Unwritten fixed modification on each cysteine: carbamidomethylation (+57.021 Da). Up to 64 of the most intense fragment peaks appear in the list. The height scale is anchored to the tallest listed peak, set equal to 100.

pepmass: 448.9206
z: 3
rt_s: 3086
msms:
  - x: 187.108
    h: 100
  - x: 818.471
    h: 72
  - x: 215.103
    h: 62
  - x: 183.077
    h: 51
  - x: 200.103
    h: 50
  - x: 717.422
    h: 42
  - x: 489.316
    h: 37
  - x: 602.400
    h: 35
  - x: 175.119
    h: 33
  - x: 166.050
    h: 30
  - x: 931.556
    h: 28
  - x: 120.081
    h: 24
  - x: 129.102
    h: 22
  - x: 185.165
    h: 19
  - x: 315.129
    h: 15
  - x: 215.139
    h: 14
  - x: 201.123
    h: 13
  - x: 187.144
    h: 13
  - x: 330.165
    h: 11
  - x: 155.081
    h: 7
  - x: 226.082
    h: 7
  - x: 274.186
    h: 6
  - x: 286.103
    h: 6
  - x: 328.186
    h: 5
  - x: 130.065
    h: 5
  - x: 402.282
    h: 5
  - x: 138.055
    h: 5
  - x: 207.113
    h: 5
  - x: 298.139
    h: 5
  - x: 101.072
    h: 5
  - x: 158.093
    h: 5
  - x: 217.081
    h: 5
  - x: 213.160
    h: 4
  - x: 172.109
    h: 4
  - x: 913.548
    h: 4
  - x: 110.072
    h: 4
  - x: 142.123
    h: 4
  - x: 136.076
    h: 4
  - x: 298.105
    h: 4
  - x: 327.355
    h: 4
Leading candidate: AQDVLTDLSKVR
Conf.: 99%
PTMs: none; Theoretical neutral mass: 1343.7409 Da; Precursor mass error: -0.7 ppm; Matched intensity: 83%; Residues the ladder does not order: A1-Q2
Fragment ions:
* 187.108 = internal DV-CO
* 818.471 = y(7)
* 215.103 = internal DV
* 183.077 = b(2)-NH3
* 200.103 = b(2)
* 717.422 = y(6)
* 489.316 = y(4)
* 602.400 = y(5)
* 175.119 = y(1)
* 931.556 = y(8)
* 185.165 = internal VL-CO
* 315.129 = b(3)
* 215.139 = internal LT
* 201.123 = internal LS
* 187.144 = internal LT-CO
* 330.165 = internal LTD
* 274.186 = y(2)
* 328.186 = internal DVL
* 402.282 = y(3)
* 101.072 = imm. Q
* 158.093 = y(1)-NH3
* 217.081 = internal TD
* 213.160 = internal VL
* 172.109 = a(2)
* 913.548 = y(8)-H2O
* 298.105 = b(3)-NH3

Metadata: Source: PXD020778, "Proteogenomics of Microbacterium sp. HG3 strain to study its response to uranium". The specimen is from Microbacterium sp. Experimental condition: strain: HG3. enzyme=trypsin. The mass spectrometer used for acquisition was Q Exactive HF.